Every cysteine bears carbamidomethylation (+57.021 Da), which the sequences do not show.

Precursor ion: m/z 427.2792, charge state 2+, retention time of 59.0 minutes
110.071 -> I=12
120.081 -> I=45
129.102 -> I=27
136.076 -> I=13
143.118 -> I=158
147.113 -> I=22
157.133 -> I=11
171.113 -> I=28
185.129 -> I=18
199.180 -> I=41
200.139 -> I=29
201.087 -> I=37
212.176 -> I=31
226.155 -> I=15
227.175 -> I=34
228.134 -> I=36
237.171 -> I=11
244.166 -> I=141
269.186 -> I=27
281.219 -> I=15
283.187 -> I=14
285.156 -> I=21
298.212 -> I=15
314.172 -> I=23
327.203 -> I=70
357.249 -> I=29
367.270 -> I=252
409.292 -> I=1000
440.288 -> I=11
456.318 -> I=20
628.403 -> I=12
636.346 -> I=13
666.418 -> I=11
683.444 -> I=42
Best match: GINIVIPK - very high
Mods: none
Chemical formula: C40H72N10O10
Monoisotopic mass: 852.5433 Da
Cleavages seen: 6 of 7
Neutral mass: 852.544 Da
Assigned peaks: 143.118 = a2, 244.166 = y2, 327.203 = internal-NIV, 683.444 = y6, 357.249 = y3, 171.113 = b2, 129.102 = y1-H2O, 147.113 = y1, 285.156 = b3, 456.318 = y4, 226.155 = y2-H2O, 666.418 = y6-NH3, 440.288 = internal-INIV

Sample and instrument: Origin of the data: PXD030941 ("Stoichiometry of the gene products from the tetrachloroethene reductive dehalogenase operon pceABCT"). Proteolysis was carried out with trypsin. Instrument: Orbitrap Exploris 480.